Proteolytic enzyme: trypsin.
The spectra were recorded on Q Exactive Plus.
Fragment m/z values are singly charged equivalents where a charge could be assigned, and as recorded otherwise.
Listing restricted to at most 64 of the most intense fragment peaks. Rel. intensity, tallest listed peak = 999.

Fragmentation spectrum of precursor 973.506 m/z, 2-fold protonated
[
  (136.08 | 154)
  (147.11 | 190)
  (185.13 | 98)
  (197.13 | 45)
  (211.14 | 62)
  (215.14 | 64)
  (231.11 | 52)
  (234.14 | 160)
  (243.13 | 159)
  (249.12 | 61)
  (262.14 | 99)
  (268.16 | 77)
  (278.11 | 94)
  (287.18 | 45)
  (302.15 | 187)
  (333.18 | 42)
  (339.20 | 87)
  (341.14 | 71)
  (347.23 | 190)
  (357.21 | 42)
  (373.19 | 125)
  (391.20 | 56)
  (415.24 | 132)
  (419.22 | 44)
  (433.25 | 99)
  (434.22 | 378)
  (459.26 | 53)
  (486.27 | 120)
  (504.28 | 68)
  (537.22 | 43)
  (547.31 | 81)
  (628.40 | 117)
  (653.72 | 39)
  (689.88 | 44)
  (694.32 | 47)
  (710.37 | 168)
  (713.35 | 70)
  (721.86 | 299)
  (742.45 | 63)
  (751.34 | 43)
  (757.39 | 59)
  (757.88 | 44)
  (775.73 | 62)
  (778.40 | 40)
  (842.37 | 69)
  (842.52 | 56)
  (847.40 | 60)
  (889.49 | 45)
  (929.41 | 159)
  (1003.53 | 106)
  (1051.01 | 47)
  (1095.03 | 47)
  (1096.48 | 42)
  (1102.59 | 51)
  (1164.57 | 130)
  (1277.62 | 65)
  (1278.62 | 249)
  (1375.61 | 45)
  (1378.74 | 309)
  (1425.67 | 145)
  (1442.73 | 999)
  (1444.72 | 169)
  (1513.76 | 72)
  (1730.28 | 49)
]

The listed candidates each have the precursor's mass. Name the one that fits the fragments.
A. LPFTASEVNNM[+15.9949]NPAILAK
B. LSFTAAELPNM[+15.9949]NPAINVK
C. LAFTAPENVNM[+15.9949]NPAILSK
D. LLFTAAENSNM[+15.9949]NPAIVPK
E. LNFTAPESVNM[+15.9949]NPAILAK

LAFTAPENVNM[+15.9949]NPAILSK, choice C. b and y ions with a match: 3 for A, 1 for B, 15 for C, 1 for D and 1 for E.

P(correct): 0.99
Marked peaks: y13 (1442.73), y13-CH4SO (1378.74), y13^2 (721.86), y3 (347.23), y1 (147.11), y2 (234.14), b4-H2O (415.24), b5-H2O (486.27), y6 (628.40), y9 (1003.53), b4 (433.25), b2 (185.13), y14 (1513.76), int. PEN (341.14), y13-NH3^2 (713.35), b5 (504.28), y7 (742.45), int. FT (249.12), y14^2 (757.39), int. AFTA (391.20), int. FT-H2O (231.11), y10 (1102.59), y8 (889.49)